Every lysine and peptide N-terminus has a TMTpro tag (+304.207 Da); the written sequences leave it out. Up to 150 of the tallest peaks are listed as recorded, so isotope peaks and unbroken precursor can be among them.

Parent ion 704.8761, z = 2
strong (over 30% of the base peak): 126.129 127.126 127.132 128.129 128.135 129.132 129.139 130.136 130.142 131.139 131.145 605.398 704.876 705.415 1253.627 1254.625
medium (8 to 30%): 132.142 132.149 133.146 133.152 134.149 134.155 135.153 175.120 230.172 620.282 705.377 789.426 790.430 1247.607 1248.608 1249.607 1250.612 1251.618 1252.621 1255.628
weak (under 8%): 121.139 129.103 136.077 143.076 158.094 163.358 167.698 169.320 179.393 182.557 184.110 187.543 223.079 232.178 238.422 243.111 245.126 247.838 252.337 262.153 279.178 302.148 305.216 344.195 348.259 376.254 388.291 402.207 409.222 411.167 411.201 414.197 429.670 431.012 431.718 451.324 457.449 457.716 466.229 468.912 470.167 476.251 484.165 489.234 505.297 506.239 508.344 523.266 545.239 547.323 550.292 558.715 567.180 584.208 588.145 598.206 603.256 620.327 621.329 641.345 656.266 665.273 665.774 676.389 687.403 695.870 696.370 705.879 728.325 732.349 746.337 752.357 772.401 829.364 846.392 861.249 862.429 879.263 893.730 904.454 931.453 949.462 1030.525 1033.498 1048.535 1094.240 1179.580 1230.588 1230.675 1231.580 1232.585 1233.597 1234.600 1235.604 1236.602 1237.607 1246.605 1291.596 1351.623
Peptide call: AEDNQSVVSR
Match probability: 99%
Also possible: n/a
Mods: only the fixed ones
Chemical formula: C51[13C]7H98N16[15N]2O22
Calculated monoisotopic mass: 1407.7279 Da
Mass error: +6.9 ppm
Share of listed intensity explained: 58%
Cleavages seen: 8 of 9
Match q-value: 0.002
Labelled peaks: 175.12 y1; 262.15 y2; 547.32 y5; 789.43 y7; 904.45 y8; 1033.50 y9; 376.25 b1; 505.30 b2; 620.33 b3; 862.43 b5; 949.46 b6; 1048.54 b7; 158.09 y1-NH3; 245.13 y2-NH3; 344.20 y3-NH3; 772.40 y7-NH3; 931.45 b6-H2O; 1030.53 b7-H2O; 348.26 a1; 695.87 p-H2O++; 704.88 p++; 305.22 whole tag; 126.13 reporter ion; 127.13 reporter ion; 127.13 reporter ion; 128.13 reporter ion; 128.14 reporter ion; 129.13 reporter ion; 129.14 reporter ion; 130.14 reporter ion; 130.14 reporter ion; 131.14 reporter ion; 131.15 reporter ion; 132.14 reporter ion; 132.15 reporter ion; 133.15 reporter ion; 133.15 reporter ion; 134.15 reporter ion; 134.16 reporter ion; 135.15 reporter ion; 621.33 b3 13C; 696.37 p-H2O++ 13C; 705.38 p++ 13C; 705.88 p++ 13C2; 790.43 y7 13C

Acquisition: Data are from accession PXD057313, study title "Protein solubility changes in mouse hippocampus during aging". Organism: Mus musculus. The study examines how protein solubility changes in the mouse hippocampus during aging, profiling soluble and insoluble protein fractions. Samples from different ages and fractions were labelled with 18-plex TMT, pooled, and fractionated by basic pH reverse phase chromatography, so each run holds all conditions. Sample details: run type: fraction series; material: hippocampus; fraction: 10. The sample was digested using trypsin. Recorded with HCD fragmentation (instrument: Orbitrap Exploris 480).